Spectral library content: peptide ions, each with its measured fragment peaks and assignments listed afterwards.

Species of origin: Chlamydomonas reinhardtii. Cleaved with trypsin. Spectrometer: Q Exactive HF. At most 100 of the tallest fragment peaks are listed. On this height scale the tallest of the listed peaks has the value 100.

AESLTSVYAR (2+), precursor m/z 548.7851
[120.081, 1] [129.102, 3]
[136.076, 2](Y immonium) [147.113, 1]
[155.081, 2] [158.092, 1](y1-NH3)
[169.130, 1] [173.128, 2](int. SL-CO)
[175.119, 7](y1) [183.149, 3]
[197.128, 2] [201.087, 6](b2)
[201.121, 1](int. SL) [203.103, 1]
[211.144, 3] [226.117, 2]
[235.143, 1] [246.156, 1](y2)
[270.108, 4](b3-H2O) [288.119, 5](b3)
[306.159, 9] [310.212, 1]
[313.259, 1] [331.198, 4]
[345.177, 6] [355.196, 1]
[368.192, 1] [373.207, 7]
[383.192, 1](b4-H2O) [392.192, 4](y3-NH3)
[397.204, 1] [402.234, 2]
[409.218, 5](y3) [418.739, 3]
[457.225, 1] [470.262, 1]
[473.268, 3] [481.275, 1]
[491.259, 1](y4-NH3) [498.248, 1]
[502.222, 2] [508.289, 8](y4)
[532.216, 8] [572.335, 5]
[578.328, 2] [583.345, 3]
[595.319, 30](y5) [603.317, 7]
[618.340, 8] [654.374, 6]
[656.334, 4] [678.359, 3](y6-H2O)
[684.400, 4] [687.412, 3]
[690.371, 2] [696.366, 71](y6)
[706.360, 2] [708.371, 9]
[719.340, 4] [724.407, 3]
[739.410, 2] [750.383, 4]
[753.443, 2] [757.422, 3]
[791.424, 3] [809.454, 18](y7)
[818.453, 8] [832.431, 9]
[836.475, 49] [878.470, 11](y8-H2O)
[896.482, 100](y8) [951.467, 8]
[1094.522, 9] [1334.754, 7]
Confidence: confident, 99%